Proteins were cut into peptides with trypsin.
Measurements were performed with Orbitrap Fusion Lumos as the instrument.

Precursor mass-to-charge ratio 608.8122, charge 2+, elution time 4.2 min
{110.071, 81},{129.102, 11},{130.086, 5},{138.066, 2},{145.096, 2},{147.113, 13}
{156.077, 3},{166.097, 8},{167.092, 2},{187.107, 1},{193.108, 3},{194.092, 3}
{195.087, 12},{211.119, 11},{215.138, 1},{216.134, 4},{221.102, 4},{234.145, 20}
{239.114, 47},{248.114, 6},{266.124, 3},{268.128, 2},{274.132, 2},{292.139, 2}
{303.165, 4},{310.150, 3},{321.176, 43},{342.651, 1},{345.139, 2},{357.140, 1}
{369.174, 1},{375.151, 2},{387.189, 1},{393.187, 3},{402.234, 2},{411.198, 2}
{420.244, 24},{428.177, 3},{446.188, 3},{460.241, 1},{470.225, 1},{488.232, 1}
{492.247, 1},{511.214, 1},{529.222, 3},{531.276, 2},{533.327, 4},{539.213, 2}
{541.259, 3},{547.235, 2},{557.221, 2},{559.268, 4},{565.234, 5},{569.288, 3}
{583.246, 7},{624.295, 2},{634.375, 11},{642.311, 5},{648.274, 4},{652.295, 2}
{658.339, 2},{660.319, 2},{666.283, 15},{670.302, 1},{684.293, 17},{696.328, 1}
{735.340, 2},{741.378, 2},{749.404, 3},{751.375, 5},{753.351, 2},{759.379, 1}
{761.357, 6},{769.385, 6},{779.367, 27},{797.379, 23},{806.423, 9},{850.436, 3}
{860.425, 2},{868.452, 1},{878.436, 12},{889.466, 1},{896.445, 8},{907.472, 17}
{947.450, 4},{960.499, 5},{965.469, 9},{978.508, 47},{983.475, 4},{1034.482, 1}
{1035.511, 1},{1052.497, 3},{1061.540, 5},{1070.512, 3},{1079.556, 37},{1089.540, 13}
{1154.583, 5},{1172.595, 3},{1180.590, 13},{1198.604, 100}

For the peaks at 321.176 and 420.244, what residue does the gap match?
For a gap of 99.068, the match is valine (V), with residue mass 99.068.

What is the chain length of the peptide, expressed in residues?
Peptide length = 12 residues.

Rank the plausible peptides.
HTATGDTIVSSK
Confidence: 0.99

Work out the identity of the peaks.
147.113 (y_1); 234.145 (y_2); 321.176 (y_3); 420.244 (y_4); 533.327 (y_5); 634.375 (y_6); 749.404 (y_7); 806.423 (y_8); 907.472 (y_9); 978.508 (y_10); 1079.556 (y_11); 239.114 (b_2); 310.150 (b_3); 411.198 (b_4); 583.246 (b_6); 684.293 (b_7); 342.651 (b_7^2+); 797.379 (b_8); 896.445 (b_9); 983.475 (b_10); 492.247 (b_10^2+); 1070.512 (b_11); 129.102 (y_1-18); 130.086 (y_1-17); 216.134 (y_2-18); 303.165 (y_3-18); 402.234 (y_4-18); 889.466 (y_9-18); 960.499 (y_10-18); 1061.540 (y_11-18); 531.276 (y_11-18^2+); 221.102 (b_2-18); 292.139 (b_3-18); 393.187 (b_4-18); 565.234 (b_6-18); 666.283 (b_7-18); 779.367 (b_8-18); 878.436 (b_9-18); 965.469 (b_10-18); 1052.497 (b_11-18); 211.119 (a_2); 769.385 (a_8); 868.452 (a_9); 187.107 (int(VS)); 215.138 (int(TI)); 345.139 (int(ATGD)); 375.151 (int(TGDT)); 387.189 (int(GDTI)); 110.071 (immonium H)

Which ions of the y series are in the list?
y1, y2, y3, y4, y5, y6, y7, y8, y9, y10 and y11.

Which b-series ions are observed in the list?
b2, b3, b4, b6, b7, b8, b9, b10 and b11.

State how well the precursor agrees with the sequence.
The calculated m/z equals 608.8120; accordingly, the error equals +0.3 ppm.

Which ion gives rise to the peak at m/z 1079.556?
The peak at m/z 1079.556 is assigned to y_11, which represents the last 11 residues (TATGDTIVSSK), charge 1+.